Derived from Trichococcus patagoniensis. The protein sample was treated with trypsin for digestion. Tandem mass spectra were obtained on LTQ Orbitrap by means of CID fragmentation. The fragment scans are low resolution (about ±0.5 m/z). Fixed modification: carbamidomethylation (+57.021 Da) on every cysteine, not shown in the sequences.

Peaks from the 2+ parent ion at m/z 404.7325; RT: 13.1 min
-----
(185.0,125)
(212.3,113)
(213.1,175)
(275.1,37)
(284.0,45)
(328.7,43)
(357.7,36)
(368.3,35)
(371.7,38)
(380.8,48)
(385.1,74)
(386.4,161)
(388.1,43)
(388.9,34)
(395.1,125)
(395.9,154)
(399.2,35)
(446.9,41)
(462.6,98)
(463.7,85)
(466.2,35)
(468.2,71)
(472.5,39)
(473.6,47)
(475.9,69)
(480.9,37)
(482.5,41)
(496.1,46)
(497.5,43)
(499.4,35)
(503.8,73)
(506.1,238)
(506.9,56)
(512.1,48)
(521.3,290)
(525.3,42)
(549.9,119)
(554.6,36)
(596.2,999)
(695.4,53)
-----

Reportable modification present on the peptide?
None to report.

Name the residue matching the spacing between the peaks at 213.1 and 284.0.
The residue mass of alanine (A) is 71.0, which matches the gap of 70.9.

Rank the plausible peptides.
IVAYSGAK
Certainty: 99%

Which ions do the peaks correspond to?
275.1 y3, 525.3 y5, 596.2 y6, 695.4 y7, 213.1 b2, 284.0 b3, 185.0 a2, 395.9 precursor-H2O^2

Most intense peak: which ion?
That peak, m/z 596.2, is y6: the last 6 residues (AYSGAK), charge 1+.

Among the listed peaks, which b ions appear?
b2 and b3.

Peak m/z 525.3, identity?
That's y5 at m/z 525.3, in other words the last 5 residues (YSGAK), charge 1+.